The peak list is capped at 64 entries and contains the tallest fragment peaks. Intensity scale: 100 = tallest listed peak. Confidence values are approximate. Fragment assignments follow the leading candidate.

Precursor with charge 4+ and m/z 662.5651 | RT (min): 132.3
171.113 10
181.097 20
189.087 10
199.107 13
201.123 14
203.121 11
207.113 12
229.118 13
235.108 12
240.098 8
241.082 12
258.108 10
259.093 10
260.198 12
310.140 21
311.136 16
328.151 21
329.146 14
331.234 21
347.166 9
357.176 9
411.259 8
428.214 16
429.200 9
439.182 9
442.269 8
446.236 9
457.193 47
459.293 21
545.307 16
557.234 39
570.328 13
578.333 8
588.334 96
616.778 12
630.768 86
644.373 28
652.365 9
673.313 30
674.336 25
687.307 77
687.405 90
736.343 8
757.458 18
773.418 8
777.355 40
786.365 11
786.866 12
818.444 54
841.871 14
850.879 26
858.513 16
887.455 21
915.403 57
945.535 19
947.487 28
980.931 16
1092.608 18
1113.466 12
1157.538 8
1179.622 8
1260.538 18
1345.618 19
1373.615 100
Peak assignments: 260.198 [y2 +IK], 331.234 [y3 +A], 459.293 [y4 +Q], 588.334 [y5 +E], 687.405 [y6 +V], 818.444 [y7 +M], 947.487 [y8 +E], 1113.466 [b9], 557.234 [b9²⁺], 1260.538 [b10 +F], 630.768 [b10²⁺], 1373.615 [b11 +I], 687.307 [b11²⁺], 786.365 [b13²⁺ +PT], 850.879 [b14²⁺ +E], 915.403 [b15²⁺ +E], 980.931 [b16²⁺ +M], 442.269 [y4-NH3], 570.328 [y5-H2O], 777.355 [b13-H2O²⁺], 841.871 [b14-H2O²⁺], 189.087 [a2], 1345.618 [a11], 171.113 [internal-PT-CO], 181.097 [internal-PT-H2O], 199.107 [internal-PT], 201.123 [internal-LD-CO], 229.118 [internal-LD], 240.098 [internal-EQ-H2O], 241.082 [internal-EE-H2O], 258.108 [internal-EQ], 259.093 [internal-EE], 310.140 [internal-PTE-H2O], 311.136 [internal-EQA-H2O], 328.151 [internal-PTE], 329.146 [internal-EQA], 357.176 [internal-VEQ], 428.214 [internal-VEQA], 457.193 [internal-PTEE], 786.866 [b13²⁺ 13C]
Leading candidate: DTMELDRHDFIPTEEMVEQAIK
P(correct): 99%
Mods: none; Precursor error: +0.3 ppm; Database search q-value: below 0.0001; Taxon: Aquifex aeolicus; Measured neutral mass: 2646.231 Da; Stretches of unproven order: D1-D9, P12-T13, I21-K22

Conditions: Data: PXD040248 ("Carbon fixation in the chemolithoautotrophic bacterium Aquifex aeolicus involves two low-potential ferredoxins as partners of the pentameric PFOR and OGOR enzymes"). The sample was prepared from Aquifex aeolicus. The proteins had been digested by trypsin. Instrument = Q Exactive; fragmentation = HCD.